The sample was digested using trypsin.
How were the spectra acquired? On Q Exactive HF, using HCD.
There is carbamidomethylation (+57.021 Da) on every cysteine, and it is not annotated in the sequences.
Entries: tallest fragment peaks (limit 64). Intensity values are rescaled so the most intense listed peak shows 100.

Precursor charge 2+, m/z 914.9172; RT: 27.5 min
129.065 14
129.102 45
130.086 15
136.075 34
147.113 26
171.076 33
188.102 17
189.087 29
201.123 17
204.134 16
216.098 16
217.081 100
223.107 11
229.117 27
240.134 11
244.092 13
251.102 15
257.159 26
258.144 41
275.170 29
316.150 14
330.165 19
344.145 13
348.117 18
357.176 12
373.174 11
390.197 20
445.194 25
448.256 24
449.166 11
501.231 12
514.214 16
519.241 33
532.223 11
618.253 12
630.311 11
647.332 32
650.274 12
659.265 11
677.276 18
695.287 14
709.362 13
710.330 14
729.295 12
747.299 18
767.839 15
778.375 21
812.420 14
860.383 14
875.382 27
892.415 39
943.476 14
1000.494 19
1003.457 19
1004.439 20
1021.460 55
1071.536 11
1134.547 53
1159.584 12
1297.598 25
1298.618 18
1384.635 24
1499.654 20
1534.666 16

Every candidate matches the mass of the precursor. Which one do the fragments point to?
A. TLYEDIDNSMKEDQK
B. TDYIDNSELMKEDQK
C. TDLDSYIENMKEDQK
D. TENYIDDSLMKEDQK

Best fit: C
Compare the matched b and y ions: 6 for A, 7 for B, 17 for C and 6 for D.

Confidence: very high
Explained peaks: 129.102 [y1-H2O], 130.086 [y1-NH3], 136.075 [Imm-Y], 147.113 [y1], 189.087 [a2], 201.123 [internal DL-CO], 216.098 [internal EN-CO], 217.081 [b2], 223.107 [internal SY-CO], 229.117 [internal DL], 244.092 [internal EN], 251.102 [internal SY], 257.159 [y2-H2O], 258.144 [y2-NH3], 275.170 [y2], 316.150 [internal LDS], 330.165 [b3], 344.145 [internal DLD], 357.176 [internal IEN], 373.174 [y3-NH3], 390.197 [y3], 445.194 [b4], 501.231 [y4-H2O], 514.214 [b5-H2O], 519.241 [y4], 532.223 [b5], 630.311 [y5-NH3], 647.332 [y5], 677.276 [b6-H2O], 695.287 [b6], 778.375 [y6], 875.382 [y7-NH3], 892.415 [y7], 1003.457 [y8-H2O], 1004.439 [y8-NH3], 1021.460 [y8], 1134.547 [y9], 1297.598 [y10], 1384.635 [y11], 1499.654 [y12]